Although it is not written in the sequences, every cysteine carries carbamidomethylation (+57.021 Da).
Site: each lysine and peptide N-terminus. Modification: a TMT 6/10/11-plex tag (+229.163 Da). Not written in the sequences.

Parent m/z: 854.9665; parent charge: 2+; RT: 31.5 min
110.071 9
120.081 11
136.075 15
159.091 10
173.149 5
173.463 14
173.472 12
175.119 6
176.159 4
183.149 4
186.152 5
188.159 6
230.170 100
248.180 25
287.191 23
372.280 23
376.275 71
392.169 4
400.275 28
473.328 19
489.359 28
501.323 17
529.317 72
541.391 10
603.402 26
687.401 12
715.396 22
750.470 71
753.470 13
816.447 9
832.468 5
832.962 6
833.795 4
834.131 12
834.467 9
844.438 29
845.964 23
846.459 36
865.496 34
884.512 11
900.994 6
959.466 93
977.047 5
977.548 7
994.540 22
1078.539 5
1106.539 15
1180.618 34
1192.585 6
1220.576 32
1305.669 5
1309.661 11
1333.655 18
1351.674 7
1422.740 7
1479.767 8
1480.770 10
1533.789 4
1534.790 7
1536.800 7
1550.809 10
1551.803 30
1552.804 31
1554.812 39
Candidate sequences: {"GLEWEDFNLK": "high, 99%"}
Modified residues: only the fixed ones
Theoretical neutral mass: 1707.9238 Da
Intensity explained: 71%
Bond coverage: 9 of 9
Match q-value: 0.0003
Source protein: ATP-dependent RNA helicase DHH1 (CTHT_0018310, G0S2S5)
Fragment ions: Imm-F at 120.081, Imm-W at 159.091, tag ion at 230.170, b1 at 287.191, a2 at 372.280, y1 at 376.275, b2 at 400.275, y2 at 489.359, a3 at 501.323, b3 at 529.317, y3 at 603.402, a4 at 687.401, b4 at 715.396, y4 at 750.470, a5 at 816.447, b5 at 844.438, precursor-H2O++ at 845.964, precursor-NH3++ at 846.459, y5 at 865.496, b6 at 959.466, y6 at 994.540, a7 at 1078.539, b7 at 1106.539, y7 at 1180.618, a8 at 1192.585, b8 at 1220.576, a9 at 1305.669, y8 at 1309.661, b9 at 1333.655, y9 at 1422.740

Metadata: Derived from Thermochaetoides thermophila. Recorded for this sample: strain: CGMCC 3.17990; material: mycelium; medium: CCM medium; time: 3 days growth; temperature: 30, 50 and 55 °C mixed in one TMT set; fraction: 18. The protease used was trypsin. The spectra come from Q Exactive Plus, and fragmentation was by HCD.